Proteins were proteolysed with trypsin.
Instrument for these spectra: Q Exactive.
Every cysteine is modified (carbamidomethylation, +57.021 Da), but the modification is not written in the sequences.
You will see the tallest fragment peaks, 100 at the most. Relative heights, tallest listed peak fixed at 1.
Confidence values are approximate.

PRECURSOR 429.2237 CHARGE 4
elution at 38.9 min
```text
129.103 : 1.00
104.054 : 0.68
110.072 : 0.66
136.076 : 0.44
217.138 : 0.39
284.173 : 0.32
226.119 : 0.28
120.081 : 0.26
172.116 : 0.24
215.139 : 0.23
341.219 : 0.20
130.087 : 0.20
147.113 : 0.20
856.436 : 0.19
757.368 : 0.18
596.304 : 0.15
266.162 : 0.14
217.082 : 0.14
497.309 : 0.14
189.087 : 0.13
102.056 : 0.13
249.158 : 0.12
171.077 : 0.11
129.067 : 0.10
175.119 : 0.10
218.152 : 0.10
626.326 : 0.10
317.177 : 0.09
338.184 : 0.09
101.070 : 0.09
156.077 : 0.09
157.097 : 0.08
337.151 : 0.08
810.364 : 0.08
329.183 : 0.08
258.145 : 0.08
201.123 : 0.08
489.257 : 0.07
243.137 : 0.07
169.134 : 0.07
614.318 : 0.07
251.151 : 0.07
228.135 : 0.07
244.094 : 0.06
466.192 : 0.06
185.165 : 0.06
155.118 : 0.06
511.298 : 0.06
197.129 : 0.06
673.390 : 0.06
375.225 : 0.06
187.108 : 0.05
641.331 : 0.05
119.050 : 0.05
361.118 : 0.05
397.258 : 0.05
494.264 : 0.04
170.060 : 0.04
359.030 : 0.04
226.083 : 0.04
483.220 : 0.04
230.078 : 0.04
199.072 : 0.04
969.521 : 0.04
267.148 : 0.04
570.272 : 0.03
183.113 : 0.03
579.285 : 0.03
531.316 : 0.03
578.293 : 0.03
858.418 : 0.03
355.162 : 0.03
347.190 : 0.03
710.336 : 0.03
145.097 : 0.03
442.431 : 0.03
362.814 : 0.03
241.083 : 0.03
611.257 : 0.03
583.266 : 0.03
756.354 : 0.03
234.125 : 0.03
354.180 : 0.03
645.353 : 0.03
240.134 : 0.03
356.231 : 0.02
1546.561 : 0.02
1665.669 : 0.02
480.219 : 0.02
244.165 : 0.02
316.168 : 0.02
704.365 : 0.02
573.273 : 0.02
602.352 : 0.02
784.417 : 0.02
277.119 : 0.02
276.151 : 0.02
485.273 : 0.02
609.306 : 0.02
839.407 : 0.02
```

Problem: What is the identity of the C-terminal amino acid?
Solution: Lysine, i.e. K.

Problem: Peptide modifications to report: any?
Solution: No modifications to list.

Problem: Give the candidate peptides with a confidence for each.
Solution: MLEENKIVMDNLHK
Confidence: 99%

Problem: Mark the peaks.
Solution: 129.103 y1-H2O, 104.054 Imm-M, 110.072 Imm-H, 217.138 a2, 284.173 y2, 130.087 y1-NH3, 147.113 y1, 856.436 y7, 757.368 y6, 266.162 y2-H2O, 102.056 Imm-E, 626.326 y5, 511.298 y4, 361.118 MDN internal, 397.258 y3, 969.521 y8, 267.148 y2-NH3, 356.231 NKI internal, 480.219 DNLH internal, 485.273 ENKI internal, 609.306 y5-NH3, 839.407 y7-NH3

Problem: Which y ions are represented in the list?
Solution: y1, y2, y3, y4, y5, y6, y7 and y8.

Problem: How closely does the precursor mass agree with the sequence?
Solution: Theoretical m/z = 429.2220, thus error = +3.9 ppm.

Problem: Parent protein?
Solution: HAMP domain protein (TPHV1_140040, A0A0B7GU88, Treponema phagedenis), residues 387 to 400 (shared; other genes: 1).

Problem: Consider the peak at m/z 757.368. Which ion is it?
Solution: The m/z 757.368 peak is y6, meaning the last 6 residues (MDNLHK), charge 1+.